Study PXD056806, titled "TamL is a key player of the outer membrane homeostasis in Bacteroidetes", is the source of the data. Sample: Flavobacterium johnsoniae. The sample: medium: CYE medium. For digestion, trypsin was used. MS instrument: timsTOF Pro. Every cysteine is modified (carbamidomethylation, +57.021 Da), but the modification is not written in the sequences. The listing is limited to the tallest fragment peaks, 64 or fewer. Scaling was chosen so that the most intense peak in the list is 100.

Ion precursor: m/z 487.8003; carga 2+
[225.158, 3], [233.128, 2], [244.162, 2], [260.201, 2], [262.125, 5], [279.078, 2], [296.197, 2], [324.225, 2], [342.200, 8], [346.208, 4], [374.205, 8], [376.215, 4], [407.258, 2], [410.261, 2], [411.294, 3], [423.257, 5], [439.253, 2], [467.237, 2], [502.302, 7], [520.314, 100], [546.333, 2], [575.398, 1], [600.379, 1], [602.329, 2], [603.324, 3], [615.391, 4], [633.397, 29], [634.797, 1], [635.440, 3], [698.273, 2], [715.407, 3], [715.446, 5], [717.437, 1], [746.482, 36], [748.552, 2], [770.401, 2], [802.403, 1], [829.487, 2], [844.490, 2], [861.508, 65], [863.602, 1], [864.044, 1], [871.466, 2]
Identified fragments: 260.20 y2 +LK; 423.26 y3 +Y; 520.31 y4 +P; 633.40 y5 +L; 746.48 y6 +L; 861.51 y7 +D; 342.20 b3 +IDL; 715.41 b6 +LPY; 502.30 y4-H2O; 844.49 y7-NH3; 374.21 internal LPY; 439.25 internal DLLP
Leading candidate: IDLLPYLK - almost certain
Modified residues: none
Intensity explained: 79%
Backbone bonds with an ion: 6 of 7
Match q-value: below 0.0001
Protein: Hydrogenase accessory protein HypB (BKM63_22900, A0A1J7BM80)
Residues: 221-228
Species: Flavobacterium johnsoniae
Measured neutral mass: 973.586 Da
Order not fixed by the main ion series: L7-K8